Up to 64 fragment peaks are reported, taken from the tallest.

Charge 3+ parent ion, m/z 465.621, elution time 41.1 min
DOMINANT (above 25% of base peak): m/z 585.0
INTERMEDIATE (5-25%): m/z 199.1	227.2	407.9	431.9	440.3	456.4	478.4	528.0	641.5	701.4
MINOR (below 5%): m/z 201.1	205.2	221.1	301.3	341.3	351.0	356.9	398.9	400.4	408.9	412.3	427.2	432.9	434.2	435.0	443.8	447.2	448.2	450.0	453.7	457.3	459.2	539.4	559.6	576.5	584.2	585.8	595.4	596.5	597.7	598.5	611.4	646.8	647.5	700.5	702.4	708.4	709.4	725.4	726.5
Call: IINVGVSGPGVVKR - 99%
Modifications: none | Calculated mass: 1393.8405 Da | Matched intensity: 63% | Cleavages seen: 7 of 13 | Species: Clostridioides difficile | Residues whose order the peaks leave open: G8-R14
Fragment matches: y7^2 (356.9); y8^2 (400.4); y9^2 (450.0); y10^2 (478.4); y11^2 (528.0); y12^2 (585.0); y13^2 (641.5); b2 (227.2); b3 (341.3); b4 (440.3); a2 (199.1)

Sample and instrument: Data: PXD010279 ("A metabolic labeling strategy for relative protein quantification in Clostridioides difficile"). The origin of the sample is Clostridioides difficile 630. Recorded for this sample: strain: 630Δerm; material: cells; extract: cytosolic protein fraction; medium: brain heart infusion (BHI) complex medium; time: late exponential phase; internal standard: 15N-labelled cells grown on 15N-CDCM. The proteins had been digested by trypsin. Measured on LTQ Orbitrap Velos (CID). Expect fragment mass errors of up to 0.5 m/z.